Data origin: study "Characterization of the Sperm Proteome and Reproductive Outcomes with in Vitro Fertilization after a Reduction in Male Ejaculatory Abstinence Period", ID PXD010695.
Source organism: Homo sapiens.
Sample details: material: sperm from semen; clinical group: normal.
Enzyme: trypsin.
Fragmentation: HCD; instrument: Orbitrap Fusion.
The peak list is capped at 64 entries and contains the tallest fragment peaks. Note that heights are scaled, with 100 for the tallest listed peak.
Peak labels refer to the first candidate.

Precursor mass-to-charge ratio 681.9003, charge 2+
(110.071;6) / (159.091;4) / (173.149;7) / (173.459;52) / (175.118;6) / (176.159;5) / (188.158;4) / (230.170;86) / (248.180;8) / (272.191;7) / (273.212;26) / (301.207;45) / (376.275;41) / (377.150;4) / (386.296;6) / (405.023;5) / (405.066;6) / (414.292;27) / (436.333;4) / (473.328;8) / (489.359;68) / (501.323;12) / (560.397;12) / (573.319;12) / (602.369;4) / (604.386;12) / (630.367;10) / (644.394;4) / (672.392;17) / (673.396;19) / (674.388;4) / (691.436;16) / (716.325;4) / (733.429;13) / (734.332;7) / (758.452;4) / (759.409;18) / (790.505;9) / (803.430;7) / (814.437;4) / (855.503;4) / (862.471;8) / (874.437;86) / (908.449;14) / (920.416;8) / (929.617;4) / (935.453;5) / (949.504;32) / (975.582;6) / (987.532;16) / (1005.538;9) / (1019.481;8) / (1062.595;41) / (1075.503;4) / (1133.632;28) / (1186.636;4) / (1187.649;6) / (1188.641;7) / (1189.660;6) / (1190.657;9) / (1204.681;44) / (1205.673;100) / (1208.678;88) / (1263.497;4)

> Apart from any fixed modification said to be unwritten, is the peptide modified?
Yes, it is modified: a TMT 6/10/11-plex tag on the N-terminus and a TMT 6/10/11-plex tag on K8.

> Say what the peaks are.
{"y1 +K(tmt)": 376.275, "y2 +L": 489.359, "y3 +D": 604.386, "y4 +E": 733.429, "y5 +E": 862.471, "y6 +S": 949.504, "y7 +L": 1062.595, "b1 +(tmt)-A": 301.207, "b2 +L": 414.292, "b3 +S": 501.323, "b4 +E": 630.367, "b5 +E": 759.409, "b6 +D": 874.437, "a1": 273.212, "a2": 386.296, "a3": 473.328, "a4": 602.369, "intact tag": 230.170}

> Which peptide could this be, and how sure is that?
(tmt)-ALSEEDLK(tmt)
How sure: 99%

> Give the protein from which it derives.
PH and SEC7 domain-containing protein 3 (PSD3, Q9NYI0), residues 836 to 843.